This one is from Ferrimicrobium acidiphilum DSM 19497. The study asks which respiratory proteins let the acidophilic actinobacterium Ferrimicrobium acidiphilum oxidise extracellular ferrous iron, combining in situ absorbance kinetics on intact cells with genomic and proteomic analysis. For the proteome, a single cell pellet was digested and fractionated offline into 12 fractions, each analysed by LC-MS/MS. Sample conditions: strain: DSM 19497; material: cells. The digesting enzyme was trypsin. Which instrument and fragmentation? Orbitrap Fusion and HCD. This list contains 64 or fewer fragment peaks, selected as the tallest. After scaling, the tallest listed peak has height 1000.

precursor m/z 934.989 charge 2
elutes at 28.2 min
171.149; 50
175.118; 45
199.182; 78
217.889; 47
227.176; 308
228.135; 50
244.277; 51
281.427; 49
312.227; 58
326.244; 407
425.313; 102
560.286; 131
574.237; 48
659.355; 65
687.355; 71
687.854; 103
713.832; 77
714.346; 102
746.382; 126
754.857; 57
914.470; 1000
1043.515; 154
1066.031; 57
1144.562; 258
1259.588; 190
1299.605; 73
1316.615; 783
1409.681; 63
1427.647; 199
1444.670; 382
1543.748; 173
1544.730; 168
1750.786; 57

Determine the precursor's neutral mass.
The neutral mass is 1867.963 Da, from (m/z − 1.00728) × 2.

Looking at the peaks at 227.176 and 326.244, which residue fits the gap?
With a residue mass of 99.068, valine (V) matches the gap of 99.068.

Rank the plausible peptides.
LLVVQGDTEPASVEQQR
P(correct): 0.99

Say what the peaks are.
{"914.47": "y8", "1316.62": "y12", "326.24": "b3", "1444.67": "y13", "227.18": "b2", "1144.56": "y10", "1427.65": "y13-NH3", "1259.59": "y11", "1543.75": "y14", "1043.52": "y9", "560.29": "y4", "746.38": "y6", "425.31": "b4", "199.18": "a2", "713.83": "y13-H2O++", "659.36": "y5", "312.23": "int(LVV)", "228.14": "int(VQ)", "175.12": "y1"}

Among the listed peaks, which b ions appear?
b2, b3 and b4.